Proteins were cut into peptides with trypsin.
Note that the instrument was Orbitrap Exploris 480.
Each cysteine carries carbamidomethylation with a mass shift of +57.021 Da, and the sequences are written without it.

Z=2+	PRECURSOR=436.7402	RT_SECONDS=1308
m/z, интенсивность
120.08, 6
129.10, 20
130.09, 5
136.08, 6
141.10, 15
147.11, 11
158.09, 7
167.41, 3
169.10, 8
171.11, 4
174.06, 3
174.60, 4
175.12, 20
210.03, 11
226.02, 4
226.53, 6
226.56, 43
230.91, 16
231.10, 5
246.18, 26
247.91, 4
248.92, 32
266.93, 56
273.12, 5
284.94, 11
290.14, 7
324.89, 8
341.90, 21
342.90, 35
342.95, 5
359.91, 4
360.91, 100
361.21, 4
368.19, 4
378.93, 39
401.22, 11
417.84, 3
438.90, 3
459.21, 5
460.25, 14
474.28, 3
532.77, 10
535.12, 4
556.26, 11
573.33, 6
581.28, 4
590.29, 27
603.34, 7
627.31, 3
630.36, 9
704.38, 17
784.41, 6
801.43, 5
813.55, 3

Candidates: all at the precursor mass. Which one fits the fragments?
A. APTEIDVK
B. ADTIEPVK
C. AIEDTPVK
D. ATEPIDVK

APTEIDVK, choice A.

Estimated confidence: 99%
Peaks accounted for: {"147.11": "y1", "246.18": "y2", "361.21": "y3", "474.28": "y4", "603.34": "y5", "704.38": "y6", "801.43": "y7", "401.22": "y7^2", "169.10": "b2", "129.10": "y1-H2O", "130.09": "y1-NH3", "784.41": "y7-NH3", "141.10": "a2"}